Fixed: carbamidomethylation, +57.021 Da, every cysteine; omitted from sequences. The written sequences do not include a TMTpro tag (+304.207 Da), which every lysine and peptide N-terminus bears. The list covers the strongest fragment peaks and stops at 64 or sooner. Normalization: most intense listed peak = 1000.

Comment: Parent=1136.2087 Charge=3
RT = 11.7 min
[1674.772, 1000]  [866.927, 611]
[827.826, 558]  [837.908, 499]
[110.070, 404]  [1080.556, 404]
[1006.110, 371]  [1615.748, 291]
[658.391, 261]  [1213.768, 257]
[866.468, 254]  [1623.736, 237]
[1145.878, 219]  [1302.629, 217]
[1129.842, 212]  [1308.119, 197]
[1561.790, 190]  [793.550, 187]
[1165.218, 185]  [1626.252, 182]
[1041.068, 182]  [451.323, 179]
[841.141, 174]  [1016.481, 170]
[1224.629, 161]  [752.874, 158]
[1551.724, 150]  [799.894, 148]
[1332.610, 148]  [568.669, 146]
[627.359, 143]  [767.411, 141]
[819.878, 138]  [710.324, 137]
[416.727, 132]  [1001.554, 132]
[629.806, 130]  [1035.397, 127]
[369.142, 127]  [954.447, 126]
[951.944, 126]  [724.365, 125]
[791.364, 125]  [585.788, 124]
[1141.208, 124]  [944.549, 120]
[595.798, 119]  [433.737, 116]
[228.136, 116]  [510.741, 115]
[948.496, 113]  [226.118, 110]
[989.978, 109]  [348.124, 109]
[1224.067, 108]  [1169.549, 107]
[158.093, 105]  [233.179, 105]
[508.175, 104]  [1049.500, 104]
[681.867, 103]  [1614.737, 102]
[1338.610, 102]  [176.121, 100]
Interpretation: FWEVISDEHGIDPTGSYHGDSDLQLER (90%)
Monoisotopic mass: 3405.6074 Da | Matched intensity: 29% | Order not shown by the fragments: F1-E3, I5-H9, I11-D12, P13-G15, H18-D22, L23-R27
Fragment assignments:
[1674.772, 1000][y15]  [866.927, 611][b12^2]
[827.826, 558][unknown]  [837.908, 499][unknown]
[110.070, 404][H immonium]  [1080.556, 404][unknown]
[1006.110, 371][unknown]  [1615.748, 291][unknown]
[658.391, 261][y5]  [1213.768, 257][unknown]
[866.468, 254][b4]  [1623.736, 237][unknown]
[1145.878, 219][unknown]  [1302.629, 217][unknown]
[1129.842, 212][unknown]  [1308.119, 197][unknown]
[1561.790, 190][unknown]  [793.550, 187][unknown]
[1165.218, 185][unknown]  [1626.252, 182][unknown]
[1041.068, 182][unknown]  [451.323, 179][unknown]
[841.141, 174][unknown]  [1016.481, 170][unknown]
[1224.629, 161][unknown]  [752.874, 158][b10^2]
[1551.724, 150][unknown]  [799.894, 148][unknown]
[1332.610, 148][y11]  [568.669, 146][unknown]
[627.359, 143][unknown]  [767.411, 141][b3]
[819.878, 138][unknown]  [710.324, 137][y12^2]
[416.727, 132][unknown]  [1001.554, 132][unknown]
[629.806, 130][unknown]  [1035.397, 127][unknown]
[369.142, 127][unknown]  [954.447, 126][unknown]
[951.944, 126][y17^2]  [724.365, 125][b9^2]
[791.364, 125][unknown]  [585.788, 124][unknown]
[1141.208, 124][unknown]  [944.549, 120][unknown]
[595.798, 119][unknown]  [433.737, 116][unknown]
[228.136, 116][unknown]  [510.741, 115][unknown]
[948.496, 113][unknown]  [226.118, 110][unknown]
[989.978, 109][unknown]  [348.124, 109][unknown]
[1224.067, 108][unknown]  [1169.549, 107][y10]
[158.093, 105][y1-NH3]  [233.179, 105][unknown]
[508.175, 104][unknown]  [1049.500, 104][unknown]
[681.867, 103][unknown]  [1614.737, 102][unknown]
[1338.610, 102][unknown]  [176.121, 100][unknown]

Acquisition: Source organism: Homo sapiens. Sample details: run type: fraction series; material: spinal cord tissue; extract: high-pH reversed-phase peptide fraction; fraction: 62. Proteins were cut into peptides with trypsin. Precursors were fragmented using HCD; instrument: Orbitrap Astral.